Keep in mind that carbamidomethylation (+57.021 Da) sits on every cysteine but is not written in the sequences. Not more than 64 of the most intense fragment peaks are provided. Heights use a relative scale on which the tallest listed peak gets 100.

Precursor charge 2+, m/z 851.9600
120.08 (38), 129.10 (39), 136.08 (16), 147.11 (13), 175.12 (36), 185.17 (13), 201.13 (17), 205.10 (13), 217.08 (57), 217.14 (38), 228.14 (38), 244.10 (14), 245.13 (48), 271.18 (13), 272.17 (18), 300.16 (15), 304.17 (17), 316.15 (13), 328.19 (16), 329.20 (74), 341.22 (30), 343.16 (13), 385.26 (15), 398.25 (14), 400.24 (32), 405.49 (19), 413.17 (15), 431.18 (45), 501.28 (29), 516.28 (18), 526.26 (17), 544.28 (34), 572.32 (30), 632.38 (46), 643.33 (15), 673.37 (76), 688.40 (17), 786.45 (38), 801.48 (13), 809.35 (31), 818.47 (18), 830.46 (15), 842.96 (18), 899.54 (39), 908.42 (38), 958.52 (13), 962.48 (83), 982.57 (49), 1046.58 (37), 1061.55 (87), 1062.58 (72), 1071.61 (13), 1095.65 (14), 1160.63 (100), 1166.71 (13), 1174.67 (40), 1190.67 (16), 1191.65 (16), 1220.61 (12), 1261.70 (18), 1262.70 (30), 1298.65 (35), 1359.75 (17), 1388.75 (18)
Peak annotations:
175.12 → y1 +R
329.20 → y3 +PG
400.24 → y4 +A
501.28 → y5 +T
572.32 → y6 +A
673.37 → y7 +T
786.45 → y8 +L
899.54 → y9 +L
1046.58 → y10 +M[+15.9949]
1359.75 → y13 +EAI
245.13 → b2 +ML
982.57 → y10-CH4SO
1166.71 → y12-CH4SO
217.14 → a2
842.96 → precursor-H2O 2+
300.16 → internal VEA
Proposed sequence: MLVEAIM[+15.9949]LLTATAPGR 90%
Mods: oxidation on M7
Chemical formula: C74H131N19O22S2
Monoisotopic mass: 1701.9157 Da
Mass error: -6.0 ppm
Intensity explained: 31%
Cleavages seen: 11 of 15
Source protein: Protein HGH1 homolog (HGH1, Q9BTY7)
Residues: 288-303
Neutral mass: 1701.905 Da
Order taken from the database: M1-L2, E4-I6, P14-G15

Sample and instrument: Biological source: Homo sapiens. Peptides were produced with trypsin as the protease. The method of fragmentation was HCD.